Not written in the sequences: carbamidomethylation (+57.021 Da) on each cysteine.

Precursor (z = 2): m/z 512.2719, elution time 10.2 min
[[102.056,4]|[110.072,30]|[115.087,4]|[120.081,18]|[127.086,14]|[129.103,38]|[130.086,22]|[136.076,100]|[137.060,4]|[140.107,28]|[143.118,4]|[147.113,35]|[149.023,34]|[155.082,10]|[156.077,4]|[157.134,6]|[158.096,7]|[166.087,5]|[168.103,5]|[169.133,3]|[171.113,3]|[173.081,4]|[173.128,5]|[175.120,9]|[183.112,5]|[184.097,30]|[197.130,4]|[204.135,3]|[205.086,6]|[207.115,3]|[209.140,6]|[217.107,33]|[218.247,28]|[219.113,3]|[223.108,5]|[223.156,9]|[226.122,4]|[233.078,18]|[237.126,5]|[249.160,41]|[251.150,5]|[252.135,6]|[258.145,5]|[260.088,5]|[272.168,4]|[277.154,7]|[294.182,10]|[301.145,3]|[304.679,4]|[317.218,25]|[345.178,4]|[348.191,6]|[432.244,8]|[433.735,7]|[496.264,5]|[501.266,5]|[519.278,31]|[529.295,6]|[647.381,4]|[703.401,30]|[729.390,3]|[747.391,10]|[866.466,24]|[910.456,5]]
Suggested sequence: IYK(+100.02)SDGIK (confident)
Modifications: succinylation on K3
Elemental formula: C46H74N10O16
Precursor mass error: +0.8 ppm
From protein: ADP/ATP translocase 2 (Slc25a5, P51881)
Position in protein: 164-171
Taxon: Mus musculus
Residues whose order the peaks leave open: G6-I7
Annotation: 129.103 (y1-H2O), 130.086 (y1-NH3), 136.076 (Y immonium), 147.113 (y1), 249.160 (a2), 260.088 (int. SDG), 277.154 (b2), 317.218 (y3), 432.244 (y4), 501.266 (y5-H2O), 519.278 (y5), 729.390 (y6-H2O), 747.391 (y6), 910.456 (y7)

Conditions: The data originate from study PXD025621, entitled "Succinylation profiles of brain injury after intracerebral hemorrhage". This one is from Mus musculus. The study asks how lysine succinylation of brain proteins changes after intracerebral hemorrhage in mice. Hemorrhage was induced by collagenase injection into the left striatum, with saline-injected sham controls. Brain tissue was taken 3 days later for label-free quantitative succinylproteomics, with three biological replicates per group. Sample details: strain: C57BL/6; material: brain tissue; treatment: sham (saline injection); time: 3 days after surgery; extract: succinyllysine-enriched peptides. Digestion was done with trypsin. Fragmentation: HCD; instrument: Q Exactive HF.